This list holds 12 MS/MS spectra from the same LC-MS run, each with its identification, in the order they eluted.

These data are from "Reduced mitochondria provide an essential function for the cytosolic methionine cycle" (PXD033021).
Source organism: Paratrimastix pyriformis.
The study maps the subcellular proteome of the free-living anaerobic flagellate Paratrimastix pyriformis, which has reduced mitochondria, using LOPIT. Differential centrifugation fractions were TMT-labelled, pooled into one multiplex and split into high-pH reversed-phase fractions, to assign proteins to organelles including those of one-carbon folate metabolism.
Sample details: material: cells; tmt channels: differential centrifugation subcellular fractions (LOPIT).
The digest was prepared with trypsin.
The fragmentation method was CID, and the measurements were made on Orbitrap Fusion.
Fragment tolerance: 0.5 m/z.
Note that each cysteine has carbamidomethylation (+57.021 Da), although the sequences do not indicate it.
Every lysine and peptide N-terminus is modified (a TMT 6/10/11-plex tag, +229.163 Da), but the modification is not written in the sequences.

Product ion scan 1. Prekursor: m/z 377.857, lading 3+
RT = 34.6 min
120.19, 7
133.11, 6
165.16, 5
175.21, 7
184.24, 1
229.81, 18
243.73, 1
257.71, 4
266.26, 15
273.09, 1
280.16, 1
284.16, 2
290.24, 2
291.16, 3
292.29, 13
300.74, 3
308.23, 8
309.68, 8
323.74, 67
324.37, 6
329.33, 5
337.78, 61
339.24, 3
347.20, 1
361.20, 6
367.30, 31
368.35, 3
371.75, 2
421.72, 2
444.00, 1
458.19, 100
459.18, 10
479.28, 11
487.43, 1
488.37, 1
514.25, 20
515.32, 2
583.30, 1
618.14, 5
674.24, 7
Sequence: HFCPADR 0.99
Bonds covered: 5 of 6
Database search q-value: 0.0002
From protein: NAD(+) synthase (glutamine-hydrolyzing) (PAPYR_5940, A0ABQ8UGK2)
Marked peaks:
- y4, 458.19
- b3++, 337.78
- b1, 367.30
- b2, 514.25
- y4++, 229.81
- b6++, 479.28
- y4 iso1, 459.18
- y5++, 309.68
- b3, 674.24
- y1, 175.21
- Imm-F, 120.19
- y3, 361.20
- y5, 618.14
- b2++, 257.71
- a1, 339.24
- b1 iso1, 368.35
- b2 iso1, 515.32

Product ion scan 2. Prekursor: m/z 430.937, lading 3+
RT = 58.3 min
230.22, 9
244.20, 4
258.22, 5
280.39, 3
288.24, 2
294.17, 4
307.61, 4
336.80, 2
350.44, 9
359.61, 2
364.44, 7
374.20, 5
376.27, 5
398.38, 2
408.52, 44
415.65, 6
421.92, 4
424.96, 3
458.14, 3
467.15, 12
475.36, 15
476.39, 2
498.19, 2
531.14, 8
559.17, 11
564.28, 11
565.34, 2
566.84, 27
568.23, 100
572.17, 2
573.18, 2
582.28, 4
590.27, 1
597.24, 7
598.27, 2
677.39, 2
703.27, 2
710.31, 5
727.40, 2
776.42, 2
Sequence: REVLMGK 0.90
Bonds covered: 4 of 6
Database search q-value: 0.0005
Marked peaks:
- y3, 564.28
- b4++, 364.44
- y1, 376.27
- b2++, 258.22
- b2-NH3, 498.19
- y3 iso1, 565.34
- y4, 677.39

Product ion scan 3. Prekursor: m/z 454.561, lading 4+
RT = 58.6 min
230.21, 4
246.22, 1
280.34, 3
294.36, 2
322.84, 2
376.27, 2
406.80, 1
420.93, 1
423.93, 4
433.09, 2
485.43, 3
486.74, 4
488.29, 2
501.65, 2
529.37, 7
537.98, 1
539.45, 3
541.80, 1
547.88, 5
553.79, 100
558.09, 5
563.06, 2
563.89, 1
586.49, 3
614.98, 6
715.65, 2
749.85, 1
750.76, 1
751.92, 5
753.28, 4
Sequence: KGPVEIKK 0.90
Bonds covered: 4 of 7
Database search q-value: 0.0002
From protein: Thiol-disulfide oxidoreductase ResA (PAPYR_6216, A0ABQ8UIR7)
Marked peaks:
- y7++, 614.98
- y3++, 423.93
- b5++, 485.43
- y6++, 586.49
- y4++, 488.29
- b1++, 294.36

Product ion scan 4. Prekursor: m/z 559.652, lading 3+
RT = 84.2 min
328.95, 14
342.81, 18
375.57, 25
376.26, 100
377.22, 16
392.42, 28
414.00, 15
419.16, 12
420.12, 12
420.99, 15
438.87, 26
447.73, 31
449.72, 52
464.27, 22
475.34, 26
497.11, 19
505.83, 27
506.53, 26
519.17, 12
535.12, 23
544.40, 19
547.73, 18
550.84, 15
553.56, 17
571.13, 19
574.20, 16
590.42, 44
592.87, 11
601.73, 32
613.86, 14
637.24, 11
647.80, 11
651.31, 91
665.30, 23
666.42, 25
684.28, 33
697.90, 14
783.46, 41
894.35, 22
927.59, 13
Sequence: VQNIVGSCDVK 0.99
Bonds covered: 8 of 10
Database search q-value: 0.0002
From protein: TATA-box-binding protein (PAPYR_2252, A0ABQ8UV26)
Marked peaks:
- y1, 376.26
- b10++, 651.31
- y3, 590.42
- b5, 783.46
- b4, 684.28
- b9++, 601.73
- y6++, 447.73
- b5++, 392.42
- y2, 475.34
- b7++, 464.27
- y6, 894.35
- y7++, 497.11
- b8++, 544.40
- b3, 571.13
- y1 iso1, 377.22
- b6++, 420.99
- b7, 927.59
- y5++, 419.16
- b9-H2O++, 592.87

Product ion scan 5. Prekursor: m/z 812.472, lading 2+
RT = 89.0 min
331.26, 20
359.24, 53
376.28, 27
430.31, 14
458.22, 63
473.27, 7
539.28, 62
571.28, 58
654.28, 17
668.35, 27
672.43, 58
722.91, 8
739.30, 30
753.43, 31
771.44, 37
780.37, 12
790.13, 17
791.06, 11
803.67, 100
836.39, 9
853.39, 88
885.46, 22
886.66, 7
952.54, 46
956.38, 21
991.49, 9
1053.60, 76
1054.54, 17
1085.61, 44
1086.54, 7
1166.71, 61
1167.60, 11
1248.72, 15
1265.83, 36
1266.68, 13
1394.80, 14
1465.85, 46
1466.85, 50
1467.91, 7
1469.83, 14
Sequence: EVLTVNAEYK 0.99
Bonds covered: 9 of 9
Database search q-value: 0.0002
From protein: Hypoxia up-regulated protein 1 (PAPYR_1674, A0ABQ8UYX5)
Marked peaks:
- parent-H2O++, 803.67
- y5, 853.39
- y7, 1053.60
- b2, 458.22
- y2, 539.28
- y8, 1166.71
- b3, 571.28
- b4, 672.43
- b1, 359.24
- y6, 952.54
- b8, 1085.61
- b5, 771.44
- y9, 1265.83
- b5-H2O, 753.43
- y4, 739.30
- y1, 376.28
- y3, 668.35
- b6, 885.46
- a1, 331.26
- y7 iso1, 1054.54
- b4-H2O, 654.28
- b9 or y9-NH3, 1248.72
- a2, 430.31
- y9 iso1, 1266.68
- y8 iso1, 1167.60
- y5-NH3, 836.39
- b8 iso1, 1086.54

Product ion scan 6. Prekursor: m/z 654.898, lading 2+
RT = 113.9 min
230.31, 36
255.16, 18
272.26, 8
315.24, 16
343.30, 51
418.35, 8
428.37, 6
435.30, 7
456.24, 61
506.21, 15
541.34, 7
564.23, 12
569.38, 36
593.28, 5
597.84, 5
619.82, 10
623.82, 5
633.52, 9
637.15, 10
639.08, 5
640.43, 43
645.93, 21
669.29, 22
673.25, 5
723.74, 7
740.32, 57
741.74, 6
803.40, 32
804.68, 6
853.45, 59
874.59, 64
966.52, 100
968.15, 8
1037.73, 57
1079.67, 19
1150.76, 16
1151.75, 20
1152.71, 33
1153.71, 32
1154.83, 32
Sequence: LLIAYAYPR 0.99
Bonds covered: 7 of 8
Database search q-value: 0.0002
From protein: Uncharacterized protein (PAPYR_8664, A0ABQ8UA89)
Marked peaks:
- y8, 966.52
- b6, 874.59
- b2, 456.24
- y7, 853.45
- b7, 1037.73
- y6, 740.32
- b1, 343.30
- b4, 640.43
- b3, 569.38
- b5, 803.40
- y5, 669.29
- parent-H2O++, 645.93
- y2-NH3, 255.16
- a1, 315.24
- y4, 506.21
- y2, 272.26
- y3, 435.30
- a3, 541.34
- a2, 428.37

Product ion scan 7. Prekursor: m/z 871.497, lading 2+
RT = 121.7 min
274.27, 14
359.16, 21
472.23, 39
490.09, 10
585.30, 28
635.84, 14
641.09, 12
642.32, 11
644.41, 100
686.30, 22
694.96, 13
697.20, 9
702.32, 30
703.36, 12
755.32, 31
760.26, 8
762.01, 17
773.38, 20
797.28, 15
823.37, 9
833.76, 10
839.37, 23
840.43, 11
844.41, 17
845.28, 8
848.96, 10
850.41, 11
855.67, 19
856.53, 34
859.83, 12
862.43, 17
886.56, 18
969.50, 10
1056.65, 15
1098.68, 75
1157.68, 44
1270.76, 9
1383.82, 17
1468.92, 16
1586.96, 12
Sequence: ELITSLPDGALEVR 0.99
Bonds covered: 8 of 13
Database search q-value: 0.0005
From protein: Bardet-Biedl syndrome 2 protein (PAPYR_3227, A0ABQ8UN31)
Marked peaks:
- y6, 644.41
- b8, 1098.68
- y11, 1157.68
- b2, 472.23
- y8, 856.53
- b3, 585.30
- y8-NH3, 839.37
- b1, 359.16
- b5, 773.38
- b6, 886.56
- parent-H2O++, 862.43
- y13, 1383.82
- b12, 1468.92
- y10, 1056.65
- y12++, 635.84
- y2, 274.27
- y8-NH3 iso1, 840.43
- y9, 969.50
- y12, 1270.76

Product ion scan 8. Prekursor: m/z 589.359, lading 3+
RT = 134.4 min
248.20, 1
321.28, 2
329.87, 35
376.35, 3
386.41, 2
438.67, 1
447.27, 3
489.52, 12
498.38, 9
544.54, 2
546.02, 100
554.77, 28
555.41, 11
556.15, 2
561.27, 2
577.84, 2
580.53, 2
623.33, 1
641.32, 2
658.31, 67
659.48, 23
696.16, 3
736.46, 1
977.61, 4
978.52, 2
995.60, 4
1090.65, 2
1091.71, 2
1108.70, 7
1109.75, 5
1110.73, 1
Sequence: FVFLSATIPNAK 0.99
Bonds covered: 6 of 11
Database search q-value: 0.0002
From protein: ATP-dependent RNA helicase DOB1 (PAPYR_3393, A0ABQ8UMG4)
Marked peaks:
- b8-H2O++, 546.02
- y4, 658.31
- y4++, 329.87
- b8++, 554.77
- y4 iso1, 659.48
- b7-H2O++, 489.52
- b7++, 498.38
- b8, 1108.70
- b8 iso1, 1109.75
- b7-H2O, 977.61
- b7, 995.60
- y1, 376.35
- y2, 447.27
- y3, 561.27
- y5++, 386.41
- b7-H2O iso1, 978.52
- b4, 736.46

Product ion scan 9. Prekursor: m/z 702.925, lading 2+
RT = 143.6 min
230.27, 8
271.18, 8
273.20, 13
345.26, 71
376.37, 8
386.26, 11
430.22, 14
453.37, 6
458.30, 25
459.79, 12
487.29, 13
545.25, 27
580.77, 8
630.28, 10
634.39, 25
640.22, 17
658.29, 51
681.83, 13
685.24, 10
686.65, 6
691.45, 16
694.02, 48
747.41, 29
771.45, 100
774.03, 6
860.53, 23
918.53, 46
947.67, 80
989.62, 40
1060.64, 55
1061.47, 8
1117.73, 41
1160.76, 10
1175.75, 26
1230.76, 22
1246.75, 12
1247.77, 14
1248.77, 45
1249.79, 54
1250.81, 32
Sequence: DISLLFAQLR 0.99
Bonds covered: 9 of 9
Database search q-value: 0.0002
From protein: Putative tRNA (cytidine(32)/guanosine(34)-2'-O)-methyltransferase (PAPYR_2419, A0ABQ8UR94)
Marked peaks:
- b5, 771.45
- y8, 947.67
- b1, 345.26
- y9, 1060.64
- b4, 658.29
- parent-H2O++, 694.02
- b6, 918.53
- b8, 1117.73
- b7, 989.62
- y6, 747.41
- b3, 545.25
- b2, 458.30
- y5, 634.39
- y7, 860.53
- b9, 1230.76
- a2, 430.22
- y4, 487.29
- y2-NH3, 271.18
- y9 iso1, 1061.47

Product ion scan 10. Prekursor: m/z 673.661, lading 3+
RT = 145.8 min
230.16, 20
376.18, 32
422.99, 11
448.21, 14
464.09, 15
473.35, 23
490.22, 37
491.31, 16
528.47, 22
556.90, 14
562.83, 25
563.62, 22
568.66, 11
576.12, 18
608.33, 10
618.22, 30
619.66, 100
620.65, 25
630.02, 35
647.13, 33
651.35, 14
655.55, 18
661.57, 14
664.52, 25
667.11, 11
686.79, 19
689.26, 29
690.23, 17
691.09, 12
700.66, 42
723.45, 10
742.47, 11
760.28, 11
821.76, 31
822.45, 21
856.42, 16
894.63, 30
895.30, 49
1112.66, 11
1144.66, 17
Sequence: FSPEFCDFIAQCLR 0.99
Bonds covered: 7 of 13
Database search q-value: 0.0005
From protein: mitogen-activated protein kinase kinase (PAPYR_6804, A0ABQ8ULM3)
Marked peaks:
- b8++, 630.02
- y5, 647.13
- y13++, 821.76
- b9++, 686.79
- y4, 576.12
- b2, 464.09
- b7++, 556.90
- y3, 448.21
- y6, 760.28

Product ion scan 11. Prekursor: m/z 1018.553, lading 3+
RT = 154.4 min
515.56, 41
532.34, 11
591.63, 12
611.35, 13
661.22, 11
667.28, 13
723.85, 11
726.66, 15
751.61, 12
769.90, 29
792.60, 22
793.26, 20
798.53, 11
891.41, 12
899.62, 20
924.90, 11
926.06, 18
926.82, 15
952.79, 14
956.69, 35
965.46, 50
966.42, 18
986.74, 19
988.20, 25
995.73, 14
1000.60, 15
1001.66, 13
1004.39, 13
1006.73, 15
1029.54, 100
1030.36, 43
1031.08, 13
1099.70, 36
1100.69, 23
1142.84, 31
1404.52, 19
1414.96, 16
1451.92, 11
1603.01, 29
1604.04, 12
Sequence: QFPGLTIIGEESTPVILPPSSEPM[Oxidation]LR 0.90
Bonds covered: 9 of 25
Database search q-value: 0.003
From protein: 3'(2'),5'-bisphosphate nucleotidase (PAPYR_5503, A0ABQ8UJY9)
Marked peaks:
- y9, 1029.54
- y9 iso1, 1030.36
- y9++, 515.56
- b8, 1099.70
- b16++, 956.69
- y10, 1142.84
- b13, 1603.01
- b8 iso1, 1100.69
- b13-H2O++, 793.26
- b7, 986.74
- b11, 1414.96
- y13++, 726.66
- b17-H2O++, 1004.39
- b12++, 751.61
- b13 iso1, 1604.04
- b15-H2O++, 891.41
- y13, 1451.92
- y5, 661.22
- y4, 532.34

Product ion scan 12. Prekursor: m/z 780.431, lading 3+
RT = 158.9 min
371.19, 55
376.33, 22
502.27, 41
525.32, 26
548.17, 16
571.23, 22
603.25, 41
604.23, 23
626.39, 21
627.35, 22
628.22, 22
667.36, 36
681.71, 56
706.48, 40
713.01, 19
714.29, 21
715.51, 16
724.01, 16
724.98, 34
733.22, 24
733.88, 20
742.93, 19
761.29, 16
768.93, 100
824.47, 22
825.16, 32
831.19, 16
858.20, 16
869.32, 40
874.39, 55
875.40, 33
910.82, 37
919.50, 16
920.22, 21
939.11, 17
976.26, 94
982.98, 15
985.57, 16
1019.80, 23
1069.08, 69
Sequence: LASLM[Oxidation]IPGLLM[Oxidation]TYATMPVR 0.90
Bonds covered: 8 of 18
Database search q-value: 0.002
From protein: Uncharacterized protein (PAPYR_6968, A0ABQ8UDY3)
Marked peaks:
- b16-H2O++, 976.26
- y3, 371.19
- b6, 874.39
- y5, 603.25
- y4, 502.27
- b14++, 869.32
- b6 iso1, 875.40
- b13-H2O++, 824.47
- b9++, 571.23
- b10++, 628.22
- y16++, 920.22
- b12-H2O++, 742.93
- b15++, 919.50
- b5, 761.29